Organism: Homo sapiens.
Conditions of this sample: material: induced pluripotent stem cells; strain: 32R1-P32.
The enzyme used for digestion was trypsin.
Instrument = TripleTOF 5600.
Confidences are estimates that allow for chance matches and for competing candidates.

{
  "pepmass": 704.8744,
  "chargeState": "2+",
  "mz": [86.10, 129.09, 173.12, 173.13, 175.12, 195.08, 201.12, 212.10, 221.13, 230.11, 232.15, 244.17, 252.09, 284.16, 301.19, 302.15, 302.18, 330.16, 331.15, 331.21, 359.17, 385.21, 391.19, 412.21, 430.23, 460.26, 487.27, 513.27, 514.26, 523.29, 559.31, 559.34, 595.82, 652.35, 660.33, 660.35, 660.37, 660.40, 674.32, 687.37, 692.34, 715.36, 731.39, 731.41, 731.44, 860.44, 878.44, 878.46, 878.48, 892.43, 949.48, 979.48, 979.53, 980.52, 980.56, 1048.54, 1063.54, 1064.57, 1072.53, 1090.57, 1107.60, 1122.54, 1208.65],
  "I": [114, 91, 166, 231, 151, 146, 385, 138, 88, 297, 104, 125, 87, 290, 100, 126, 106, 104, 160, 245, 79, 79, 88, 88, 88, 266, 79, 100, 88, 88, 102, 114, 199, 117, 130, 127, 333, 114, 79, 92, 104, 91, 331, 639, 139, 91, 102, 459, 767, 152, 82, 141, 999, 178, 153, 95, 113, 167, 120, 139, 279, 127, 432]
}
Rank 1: SLTQTFATVEVGR
Confidence: 99%
Modified residues: none
Molecular formula: C61H101N17O21
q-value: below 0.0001
Protein: Deoxynucleotidyltransferase terminal-interacting protein 2 (DNTTIP2, Q5QJE6)
Protein's organism: Homo sapiens
Order taken from the database: S1-L2, V11-G12
Identified fragments: y9 at 979.53, y8 at 878.48, y7 at 731.41, y11 at 1208.65, b2 at 201.12, y6 at 660.37, b7-H2O at 731.39, b3-H2O at 284.16, y10 at 1107.60, y4 at 460.26, y3 at 331.21, a2 at 173.13, y11-H2O++ at 595.82, y1 at 175.12, y10-NH3 at 1090.57, b6-H2O at 660.33, y12-H2O++ at 652.35, imm(L/I) at 86.10, b3 at 302.18, y5 at 559.31, b5-H2O at 513.27, b4-H2O at 412.21, b4 at 430.23, b5-NH3 at 514.26, b9 at 949.48, int. VEVG at 385.21